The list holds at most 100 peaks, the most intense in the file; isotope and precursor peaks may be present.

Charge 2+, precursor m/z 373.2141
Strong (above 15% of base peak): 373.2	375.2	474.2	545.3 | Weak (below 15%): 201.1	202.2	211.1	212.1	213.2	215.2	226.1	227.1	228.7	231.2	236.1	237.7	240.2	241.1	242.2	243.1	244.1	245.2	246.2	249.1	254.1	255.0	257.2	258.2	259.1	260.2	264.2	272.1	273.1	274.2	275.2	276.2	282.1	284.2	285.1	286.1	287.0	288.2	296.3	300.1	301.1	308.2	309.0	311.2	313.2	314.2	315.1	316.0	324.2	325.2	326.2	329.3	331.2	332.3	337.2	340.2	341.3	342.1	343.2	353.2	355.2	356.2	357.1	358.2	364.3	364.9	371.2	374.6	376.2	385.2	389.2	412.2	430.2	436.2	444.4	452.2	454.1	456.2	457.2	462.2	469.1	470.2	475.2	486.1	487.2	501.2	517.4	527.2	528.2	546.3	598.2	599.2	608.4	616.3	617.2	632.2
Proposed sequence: EAAVTVR, probability 0.98
Chemical formula: C31H56N10O11
Monoisotopic mass: 744.4130 Da
Mass error: +0.9 ppm
Matched intensity: 61%
Bonds covered: 5 of 6
Measured neutral mass: 744.414 Da
Residues whose order the peaks leave open: V6-R7
Interpreted peaks:
274.2  y2
375.2  y3
474.2  y4
545.3  y5
616.3  y6
201.1  b2
272.1  b3
257.2  y2-NH3
456.2  y4-H2O
254.1  b3-H2O
353.2  b4-H2O
244.1  a3
376.2  y3 M+1
475.2  y4 M+1
546.3  y5 M+1
617.2  y6 M+1

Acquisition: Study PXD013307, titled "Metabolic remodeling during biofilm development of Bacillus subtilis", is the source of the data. Species: Bacillus subtilis subsp. subtilis NCIB 3610 = ATCC 6051 = DSM 10. Conditions of this sample: strain: NCIB 3610; material: pellicle biofilm cells; time: 28 h. Proteins were cut into peptides with trypsin. The experiment used HCD for fragmentation. Fragment m/z values are accurate only to about 0.5.